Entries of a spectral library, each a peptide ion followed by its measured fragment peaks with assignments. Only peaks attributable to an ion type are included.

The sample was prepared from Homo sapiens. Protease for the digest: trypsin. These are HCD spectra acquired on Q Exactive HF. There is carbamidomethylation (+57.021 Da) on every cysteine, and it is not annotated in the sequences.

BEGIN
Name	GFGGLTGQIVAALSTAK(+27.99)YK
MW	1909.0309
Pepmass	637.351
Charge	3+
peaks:
120.080 <45> [Imm-F],
129.102 <19> [y1-H2O],
136.076 <19> [Imm-Y],
177.101 <52> [a2],
201.123 <13> [internal-LS],
205.097 <16> [b2],
287.133 <20> [internal-TGQ],
310.175 <18> [y2],
329.180 <17> [internal-TAK(+27.99)],
466.262 <34> [y3],
537.305 <20> [y4],
718.352 <15> [b8],
725.380 <100> [y6],
814.415 <15> [b9-NH3],
831.436 <18> [b9],
838.471 <35> [y7],
909.499 <38> [y8],
980.541 <52> [y9],
1079.595 <18> [y10]
END
Posterior probability: 90%